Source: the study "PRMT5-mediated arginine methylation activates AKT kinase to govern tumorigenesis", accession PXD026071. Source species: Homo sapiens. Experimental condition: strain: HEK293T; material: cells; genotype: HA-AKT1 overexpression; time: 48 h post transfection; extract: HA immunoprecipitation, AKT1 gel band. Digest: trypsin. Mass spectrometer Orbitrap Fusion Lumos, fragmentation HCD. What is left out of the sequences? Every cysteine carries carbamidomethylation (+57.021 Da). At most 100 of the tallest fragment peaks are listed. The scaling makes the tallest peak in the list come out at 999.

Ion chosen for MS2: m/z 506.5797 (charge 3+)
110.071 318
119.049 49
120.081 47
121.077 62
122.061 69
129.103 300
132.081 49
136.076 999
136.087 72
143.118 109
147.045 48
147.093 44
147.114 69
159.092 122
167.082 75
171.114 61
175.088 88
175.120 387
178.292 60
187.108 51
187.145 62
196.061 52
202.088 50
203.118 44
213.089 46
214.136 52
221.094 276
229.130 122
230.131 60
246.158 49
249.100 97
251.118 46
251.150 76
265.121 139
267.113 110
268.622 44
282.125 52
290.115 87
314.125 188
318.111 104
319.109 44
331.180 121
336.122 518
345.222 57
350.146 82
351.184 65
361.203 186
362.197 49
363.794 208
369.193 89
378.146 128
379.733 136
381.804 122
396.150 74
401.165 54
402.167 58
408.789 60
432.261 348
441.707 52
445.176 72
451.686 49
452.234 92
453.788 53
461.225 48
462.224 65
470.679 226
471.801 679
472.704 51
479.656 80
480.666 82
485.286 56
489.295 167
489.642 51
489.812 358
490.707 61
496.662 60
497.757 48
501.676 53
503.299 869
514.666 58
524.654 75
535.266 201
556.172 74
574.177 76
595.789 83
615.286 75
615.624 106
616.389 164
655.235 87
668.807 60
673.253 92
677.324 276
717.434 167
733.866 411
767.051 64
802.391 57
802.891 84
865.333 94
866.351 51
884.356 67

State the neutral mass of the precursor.
The calculation (m/z − 1.00728) × 3 returns 1516.717 Da.

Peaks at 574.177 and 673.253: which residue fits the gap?
A difference of 99.076 is observed; it matches valine (V), residue mass 99.068.

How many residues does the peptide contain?
Residue count: 13.

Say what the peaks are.
175.12 → y1 +R
246.16 → y2 +A
345.22 → y3 +V
432.26 → y4 +S
503.30 → y5 +A
616.39 → y6 +I
717.43 → y7 +T
574.18 → b4
673.25 → b5 +V
401.17 → b6²⁺ +Q
451.69 → b7²⁺ +T
229.13 → y2-NH3
485.29 → y5-H2O
213.09 → b2-CH4SO
556.17 → b4-H2O
655.24 → b5-H2O
884.36 → b7-H2O
110.07 → immonium H

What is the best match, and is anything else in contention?
EM[Oxidation]HCVQTIASVAR
Estimated confidence: 98%

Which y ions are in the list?
y1, y2, y3, y4, y5, y6 and y7.

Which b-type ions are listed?
b4, b5, b6 and b7.